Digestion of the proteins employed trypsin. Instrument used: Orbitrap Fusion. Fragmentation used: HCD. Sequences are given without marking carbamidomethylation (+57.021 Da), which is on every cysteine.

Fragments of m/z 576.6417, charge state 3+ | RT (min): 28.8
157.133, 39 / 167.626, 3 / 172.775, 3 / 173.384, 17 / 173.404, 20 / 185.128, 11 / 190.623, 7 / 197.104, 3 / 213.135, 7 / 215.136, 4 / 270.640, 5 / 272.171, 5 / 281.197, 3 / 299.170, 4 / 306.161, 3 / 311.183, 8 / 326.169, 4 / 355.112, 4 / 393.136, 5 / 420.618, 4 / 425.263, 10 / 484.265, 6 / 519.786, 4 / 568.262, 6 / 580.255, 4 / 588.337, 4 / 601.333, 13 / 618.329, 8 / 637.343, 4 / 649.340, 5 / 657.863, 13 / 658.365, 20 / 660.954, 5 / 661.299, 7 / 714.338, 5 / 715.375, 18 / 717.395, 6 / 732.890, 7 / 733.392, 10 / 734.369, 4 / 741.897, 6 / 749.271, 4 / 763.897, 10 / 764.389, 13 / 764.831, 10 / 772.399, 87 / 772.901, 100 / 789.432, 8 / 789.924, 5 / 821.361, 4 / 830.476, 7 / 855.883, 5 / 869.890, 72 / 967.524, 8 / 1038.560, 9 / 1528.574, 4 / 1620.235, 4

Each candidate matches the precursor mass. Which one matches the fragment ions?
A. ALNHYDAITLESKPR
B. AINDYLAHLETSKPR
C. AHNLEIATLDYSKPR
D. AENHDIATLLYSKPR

Selected: B, AINDYLAHLETSKPR. Matched b and y ions: 6 for A, 13 for B, 1 for C and 1 for D.

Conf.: firm, 99%
Peak identities:
ion	m/z
y2 +PR	272.171
y5 +TSK	588.337
y6 +E	717.395
y7 +L	830.476
y8 +H	967.524
y8++	484.265
y9 +A	1038.560
y9++	519.786
y11++ +YL	657.863
y12++ +D	715.375
y13++ +N	772.399
b2 +AI	185.128
b3 +N	299.170
y11-NH3++	649.340
y13-NH3++	763.897
a2	157.133
internal-NDY	393.136
y11++ 13C	658.365
y13++ 13C	772.901